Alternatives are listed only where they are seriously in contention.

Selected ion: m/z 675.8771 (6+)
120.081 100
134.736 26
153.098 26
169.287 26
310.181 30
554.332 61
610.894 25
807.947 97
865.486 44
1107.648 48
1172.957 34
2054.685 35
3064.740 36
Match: IGLVRPGTALELLEAQAATGFIVDPVSNLRLPVEEAYK
How sure: uncertain, 60%
Next best: anything else (uncertain, 40%)
Measured neutral mass: 4049.219 Da
Ions assigned: imm(F) at 120.08; y2 at 310.18; b11^2+ at 554.33; y14^2+ at 807.95; b11 at 1107.65

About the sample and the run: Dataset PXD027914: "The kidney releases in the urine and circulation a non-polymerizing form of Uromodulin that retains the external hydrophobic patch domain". organism=Homo sapiens. Recorded for this sample: material: urine; method: Orbitrap Exploris 480, FAIMS 3 compensation voltages, 180 min gradient. Proteins were cut into peptides with trypsin. Fragmentation type: HCD.